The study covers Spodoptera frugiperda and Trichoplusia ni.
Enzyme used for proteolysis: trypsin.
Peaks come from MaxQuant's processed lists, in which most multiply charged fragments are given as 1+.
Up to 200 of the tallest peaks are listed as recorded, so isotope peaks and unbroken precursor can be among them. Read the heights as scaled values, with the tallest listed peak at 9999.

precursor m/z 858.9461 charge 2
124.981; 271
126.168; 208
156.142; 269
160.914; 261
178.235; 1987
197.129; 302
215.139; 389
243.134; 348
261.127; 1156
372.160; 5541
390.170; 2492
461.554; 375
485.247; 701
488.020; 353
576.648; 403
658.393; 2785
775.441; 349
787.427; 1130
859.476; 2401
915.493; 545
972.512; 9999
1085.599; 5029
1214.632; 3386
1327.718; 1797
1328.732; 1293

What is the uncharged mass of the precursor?
Take the m/z, subtract 1.00728, multiply what remains by 2, and you get 1715.878 Da.

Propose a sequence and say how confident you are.
1. EIM(ox)LEIGQEPVSLSR (near certain, 99%)

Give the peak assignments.
197.129: int PV | 215.139: a2 | 243.134: b2 | 261.127: int IM(ox) | 372.160: b3-H2O | 390.170: b3 | 485.247: b4-H2O | 658.393: y6 | 787.427: y7 | 915.493: y8 | 972.512: y9 | 1085.599: y10 | 1214.632: y11 | 1327.718: y12 | 1328.732: y12 M+1